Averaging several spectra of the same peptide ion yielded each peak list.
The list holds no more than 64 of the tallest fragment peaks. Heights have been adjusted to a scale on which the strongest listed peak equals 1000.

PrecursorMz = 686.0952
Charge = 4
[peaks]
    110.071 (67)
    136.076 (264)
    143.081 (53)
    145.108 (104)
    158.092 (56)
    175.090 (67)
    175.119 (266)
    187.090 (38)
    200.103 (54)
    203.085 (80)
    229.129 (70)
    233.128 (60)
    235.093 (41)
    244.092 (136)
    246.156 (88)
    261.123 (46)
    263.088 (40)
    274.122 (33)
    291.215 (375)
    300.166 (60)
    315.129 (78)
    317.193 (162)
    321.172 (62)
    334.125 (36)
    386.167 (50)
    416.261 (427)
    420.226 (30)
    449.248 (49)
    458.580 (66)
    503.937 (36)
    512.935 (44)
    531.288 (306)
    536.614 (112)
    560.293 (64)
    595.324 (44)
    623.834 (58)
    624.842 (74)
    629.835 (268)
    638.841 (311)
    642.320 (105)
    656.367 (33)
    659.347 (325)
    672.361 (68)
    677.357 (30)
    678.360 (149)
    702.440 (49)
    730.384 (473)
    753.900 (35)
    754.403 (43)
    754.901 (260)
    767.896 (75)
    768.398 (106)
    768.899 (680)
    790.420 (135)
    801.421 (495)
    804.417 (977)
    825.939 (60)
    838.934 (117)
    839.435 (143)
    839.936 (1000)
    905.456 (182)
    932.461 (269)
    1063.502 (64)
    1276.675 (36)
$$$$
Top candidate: [iTRAQ4plex]-VK[iTRAQ4plex]ADRDESSPYAAMMAAQDVAAR
ID confidence: very high
PTMs: an iTRAQ 4-plex tag on the N-terminus and an iTRAQ 4-plex tag on K2; Elemental formula: C109[13C]6H189N33[15N]2O38S2; Explained intensity: 82%
Marked peaks:
  175.119 y(1) +R
  246.156 y(2) +A
  317.193 y(3) +A
  416.261 y(4) +V
  531.288 y(5) +D
  659.347 y(6) +Q
  730.384 y(7) +A
  801.421 y(8) +A
  932.461 y(9) +M
  1063.502 y(10) +M
  702.440 b(4)
  595.324 b(8)²⁺
  1276.675 b(9) +S
  638.841 b(9)²⁺
  458.580 b(10)³⁺ +P
  768.899 b(11)²⁺ +Y
  512.935 b(11)³⁺
  804.417 b(12)²⁺ +A
  536.614 b(12)³⁺
  839.936 b(13)²⁺ +A
  560.293 b(13)³⁺
  905.456 b(14)²⁺ +M
  158.092 y(1)-NH3
  229.129 y(2)-NH3
  300.166 y(3)-NH3
  642.320 y(6)-NH3
  321.172 y(6)-H2O²⁺
  629.835 b(9)-H2O²⁺
  678.360 b(10)-H2O²⁺
  143.081 internal AA
  175.090 internal AM-CO
  200.103 internal AQ
  203.085 internal AM
  233.128 internal PY-CO
  235.093 internal MM-CO
  244.092 internal QD
  261.123 internal PY
  263.088 internal MM
  274.122 internal AAM
  315.129 internal AQD
  334.125 internal AMM
  386.167 internal AAQD
  136.076 imm(Y)
  145.108 cleaved tag

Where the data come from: The sample comes from Plasmodium falciparum. The method of fragmentation was HCD.